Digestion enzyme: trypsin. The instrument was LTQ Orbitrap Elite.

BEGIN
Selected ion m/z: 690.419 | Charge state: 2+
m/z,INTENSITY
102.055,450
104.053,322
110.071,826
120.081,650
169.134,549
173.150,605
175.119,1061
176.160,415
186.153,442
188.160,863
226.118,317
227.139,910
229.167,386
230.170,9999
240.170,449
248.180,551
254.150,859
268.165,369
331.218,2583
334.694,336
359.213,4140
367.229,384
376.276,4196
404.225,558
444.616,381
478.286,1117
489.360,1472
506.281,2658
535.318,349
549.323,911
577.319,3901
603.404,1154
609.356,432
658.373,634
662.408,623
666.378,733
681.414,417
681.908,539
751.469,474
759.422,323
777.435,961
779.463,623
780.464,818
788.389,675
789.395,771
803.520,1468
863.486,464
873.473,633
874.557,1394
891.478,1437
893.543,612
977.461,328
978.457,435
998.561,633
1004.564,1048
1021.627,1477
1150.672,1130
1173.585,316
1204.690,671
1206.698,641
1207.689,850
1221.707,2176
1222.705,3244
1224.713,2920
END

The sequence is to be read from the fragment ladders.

The precursor appears at m/z 690.419 with charge 2+; its neutral mass is 1378.823 Da.

The y ladder begins at 19.018 (water plus a proton) and is read from the C-terminus:
y1 376.276: +357.258 = K(+229.16)
y2 489.360: +113.084 = L/I
y3 603.404: +114.044 = N
y5 803.520: +200.116 = a gap, perhaps L/I + S, or T + V
y6 874.557: +71.037 = A
y7 1021.627: +147.070 = F
Difference between MH+ and the last y ion: 358.20 = E with the terminal +229.16

b series, N-terminal residue first, counted from a proton (1.007):
b1 359.213: +358.206 = E with the terminal +229.16
b2 506.281: +147.068 = F
b3 577.319: +71.038 = A
b5 777.435: +200.116 = a gap, perhaps L/I + S, or T + V
b6 891.478: +114.043 = N
b7 1004.564: +113.086 = L/I
From the last b ion to the whole peptide (MH+, less water): 357.26 = K(+229.16)

Together the steps give [+229.1629]-EFA[gap 200.116]NLK[+229.1629], with each open stretch written as its mass. L is written for L/I.

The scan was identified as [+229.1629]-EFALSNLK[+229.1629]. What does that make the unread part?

LS weighs 200.116, for the gap of 200.116.
The peptide's calculated mass is 1378.823 Da.

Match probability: 99%
Peak labels: {"Imm-E": 102.055, "Imm-F": 120.081, "tag ion": 230.170, "a1": 331.218, "b1": 359.213, "y1": 376.276, "a2": 478.286, "y2": 489.360, "b2": 506.281, "a3": 549.323, "b3": 577.319, "y3": 603.404, "parent-H2O++": 681.414, "parent-NH3++": 681.908, "b5-H2O": 759.422, "b5": 777.435, "y5": 803.520, "a6": 863.486, "b6-H2O": 873.473, "y6": 874.557, "b6": 891.478, "b7": 1004.564, "y7": 1021.627}